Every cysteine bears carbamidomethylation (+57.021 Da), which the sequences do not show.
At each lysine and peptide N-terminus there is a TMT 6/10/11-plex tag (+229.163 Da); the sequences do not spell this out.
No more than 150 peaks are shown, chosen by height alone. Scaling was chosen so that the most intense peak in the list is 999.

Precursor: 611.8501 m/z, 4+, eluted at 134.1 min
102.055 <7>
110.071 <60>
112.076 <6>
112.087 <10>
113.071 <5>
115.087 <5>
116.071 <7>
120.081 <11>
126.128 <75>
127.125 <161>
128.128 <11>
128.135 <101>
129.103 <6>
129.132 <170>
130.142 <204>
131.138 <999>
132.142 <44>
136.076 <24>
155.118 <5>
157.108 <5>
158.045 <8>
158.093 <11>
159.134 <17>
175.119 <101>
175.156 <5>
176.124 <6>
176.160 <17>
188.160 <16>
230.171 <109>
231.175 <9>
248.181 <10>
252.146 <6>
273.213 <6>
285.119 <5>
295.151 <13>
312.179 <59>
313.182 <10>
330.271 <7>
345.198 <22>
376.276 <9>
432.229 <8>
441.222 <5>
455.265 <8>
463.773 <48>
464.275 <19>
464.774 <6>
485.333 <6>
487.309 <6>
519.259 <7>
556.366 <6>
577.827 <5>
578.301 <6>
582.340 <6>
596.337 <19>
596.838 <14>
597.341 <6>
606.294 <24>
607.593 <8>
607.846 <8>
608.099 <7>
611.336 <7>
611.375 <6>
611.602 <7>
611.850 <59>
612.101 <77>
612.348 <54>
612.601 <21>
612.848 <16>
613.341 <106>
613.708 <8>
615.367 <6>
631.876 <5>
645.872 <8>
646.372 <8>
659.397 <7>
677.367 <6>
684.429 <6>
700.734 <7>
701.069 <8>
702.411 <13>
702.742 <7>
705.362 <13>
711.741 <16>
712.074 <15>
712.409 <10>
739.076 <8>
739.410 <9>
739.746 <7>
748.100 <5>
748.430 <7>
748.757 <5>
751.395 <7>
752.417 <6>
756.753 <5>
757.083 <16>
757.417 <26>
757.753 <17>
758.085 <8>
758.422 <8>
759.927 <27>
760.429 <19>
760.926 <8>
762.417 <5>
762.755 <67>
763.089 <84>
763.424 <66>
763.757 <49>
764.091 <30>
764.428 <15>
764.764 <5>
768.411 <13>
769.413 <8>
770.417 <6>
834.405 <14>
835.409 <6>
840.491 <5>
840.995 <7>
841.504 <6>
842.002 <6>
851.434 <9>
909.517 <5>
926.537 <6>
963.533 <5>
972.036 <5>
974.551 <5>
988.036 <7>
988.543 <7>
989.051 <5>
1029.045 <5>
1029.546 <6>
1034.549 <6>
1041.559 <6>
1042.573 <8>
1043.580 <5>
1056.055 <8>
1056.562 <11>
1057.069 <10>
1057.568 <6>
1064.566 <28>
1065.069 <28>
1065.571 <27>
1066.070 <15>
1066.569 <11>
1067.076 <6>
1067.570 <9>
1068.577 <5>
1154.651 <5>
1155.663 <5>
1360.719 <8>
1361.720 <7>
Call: DSSSVEKVLDQKEHR
Estimated confidence: 99%
Chemical formula: C96[13C]12H181N26[15N]3O34; Precursor error: +3.0 ppm; Intensity explained: 71%; Protein match: Heterogeneous nuclear ribonucleoprotein A/B (Hnrnpab, Q99020); Location: 125-139; Taxon: Mus musculus; Measured neutral mass: 2443.371 Da; Residues the ladder does not order: Q11-K12
Labelled peaks: 102.055 Imm-E; 110.071 Imm-H; 112.087 Imm-R-NH3; 126.128 reporter; 127.125 reporter; 128.128 reporter; 128.135 reporter; 129.132 reporter; 130.142 reporter; 131.138 reporter; 132.142 reporter isotope; 157.108 y1-H2O+; 158.093 y1-NH3+; 175.119 y1+; 176.124 y1+ isotope; 230.171 intact tag; 231.175 intact tag isotope; 295.151 y2-NH3+; 312.179 y2+; 313.182 y2+ isotope; 345.198 b1+; 432.229 b2+; 441.222 y3+; 455.265 y5-NH3++; 463.773 y5++; 464.275 y5++ isotope; 464.774 y5++ 2nd isotope; 487.309 EK internal; 519.259 b3+; 577.827 y7++; 578.301 a4+; 596.337 b7++; 596.838 b7++ isotope; 597.341 b7++ 2nd isotope; 606.294 b4+; 607.593 precursor-NH3++++; 607.846 precursor-NH3++++ isotope; 608.099 precursor-NH3++++ 2nd isotope; 611.850 precursor++++; 612.101 precursor++++ isotope; 612.348 precursor++++ 2nd isotope; 612.601 precursor++++ 3rd isotope; 615.367 QKE internal; 645.872 b8++; 646.372 b8++ isotope; 677.367 a5+; 700.734 y14+++; 701.069 y14+++ isotope; 702.411 b9++; 705.362 b5+; 711.741 b13+++; 712.074 b13+++ isotope; 712.409 b13+++ 2nd isotope; 759.927 b10++; 760.429 b10++ isotope; 760.926 b10++ 2nd isotope; 834.405 b6+; 835.409 b6+ isotope; 909.517 y5-NH3+; 926.537 y5+; 1041.559 y6+; 1154.651 y7+; 1155.663 y7+ isotope

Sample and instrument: Sample organism: Mus musculus. Recorded for this sample: strain: C3H/10T1/2; material: cell lysate; extract: 4xS1m aptamer RNA pulldown, RNase A eluate. The digest was prepared with trypsin. Acquisition details: instrument LTQ Orbitrap Elite, fragmentation HCD.